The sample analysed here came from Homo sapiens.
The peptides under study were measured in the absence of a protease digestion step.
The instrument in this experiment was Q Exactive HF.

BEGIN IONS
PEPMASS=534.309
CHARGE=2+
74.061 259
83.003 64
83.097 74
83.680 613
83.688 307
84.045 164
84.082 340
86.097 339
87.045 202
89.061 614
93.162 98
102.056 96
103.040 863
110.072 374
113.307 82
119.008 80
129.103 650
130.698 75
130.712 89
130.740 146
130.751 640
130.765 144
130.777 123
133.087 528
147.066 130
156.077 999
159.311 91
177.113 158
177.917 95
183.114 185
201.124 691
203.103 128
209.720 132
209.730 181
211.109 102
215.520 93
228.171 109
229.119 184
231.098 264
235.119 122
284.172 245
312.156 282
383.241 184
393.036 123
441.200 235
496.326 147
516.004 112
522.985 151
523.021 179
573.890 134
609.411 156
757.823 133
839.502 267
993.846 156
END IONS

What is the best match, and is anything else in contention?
{"EVTELLVKH": "secure"}

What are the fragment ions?
y1 +H at 156.077 | y2 +K at 284.172 | y3 +V at 383.241 | y4 +L at 496.326 | y5 +L at 609.411 | y7 +TE at 839.502 | b2 +EV at 229.119 | b2-H2O at 211.109 | b3-H2O at 312.156 | b4-H2O at 441.200 | a1 at 102.056 | a2 at 201.124 | imm T at 74.061 | imm E-H2O at 84.045 | imm K-NH3 at 84.082 | imm L/I at 86.097 | imm H at 110.072

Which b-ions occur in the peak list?
b2.

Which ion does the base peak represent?
The annotation at m/z 156.077 is y1, which stands for the last residue (H), charge 1+.